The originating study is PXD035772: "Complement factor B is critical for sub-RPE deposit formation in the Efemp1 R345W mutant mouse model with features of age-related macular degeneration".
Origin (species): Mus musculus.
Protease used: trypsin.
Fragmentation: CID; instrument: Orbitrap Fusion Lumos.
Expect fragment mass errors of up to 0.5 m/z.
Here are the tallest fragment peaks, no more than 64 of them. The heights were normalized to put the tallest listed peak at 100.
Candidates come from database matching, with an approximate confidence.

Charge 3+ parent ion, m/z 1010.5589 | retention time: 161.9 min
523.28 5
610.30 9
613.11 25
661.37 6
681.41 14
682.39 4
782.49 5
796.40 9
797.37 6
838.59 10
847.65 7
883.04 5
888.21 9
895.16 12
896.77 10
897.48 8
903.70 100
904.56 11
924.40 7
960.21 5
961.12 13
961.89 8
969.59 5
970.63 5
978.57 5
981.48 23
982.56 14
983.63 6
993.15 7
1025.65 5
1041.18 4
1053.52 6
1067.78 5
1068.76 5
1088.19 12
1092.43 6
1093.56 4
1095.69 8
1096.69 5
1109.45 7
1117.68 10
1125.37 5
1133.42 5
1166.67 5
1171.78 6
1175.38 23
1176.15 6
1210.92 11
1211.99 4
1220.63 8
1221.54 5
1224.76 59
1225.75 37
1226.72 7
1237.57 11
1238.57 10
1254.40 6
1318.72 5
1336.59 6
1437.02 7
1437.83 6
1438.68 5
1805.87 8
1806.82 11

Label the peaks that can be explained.
523.28 y2 | 610.30 y3 | 681.41 y4 | 796.40 y5 | 924.40 y6 | 981.48 y7 | 1109.45 y8 | 1237.57 y9 | 1336.59 y10 | 1805.87 y15 | 903.70 y15^2 | 782.49 b5 | 1095.69 b8 | 1224.76 b9 | 613.11 b9^2 | 661.37 b10^2 | 847.65 b14^2 | 961.12 b16^2 | 1053.52 b18^2 | 1117.68 b19^2 | 1175.38 b20^2 | 1210.92 b21^2 | 1092.43 y8-17 | 1220.63 y9-17 | 838.59 b14-18^2 | 888.21 b15-18^2 | 896.77 y23^3 or b15^2 | 682.39 y4 M+1 | 797.37 y5 M+1 | 1093.56 y8-17 M+1 | 1096.69 b8 M+1 | 1221.54 y9-17 M+1 | 1225.75 b9 M+1 | 1238.57 y9 M+1

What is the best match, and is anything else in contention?
1. [TMT6plex]-LRSPVISIEPPSSTVQQGQDASFK[TMT6plex]: confident, 99%

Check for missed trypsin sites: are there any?
The sequence shows 1: after R2.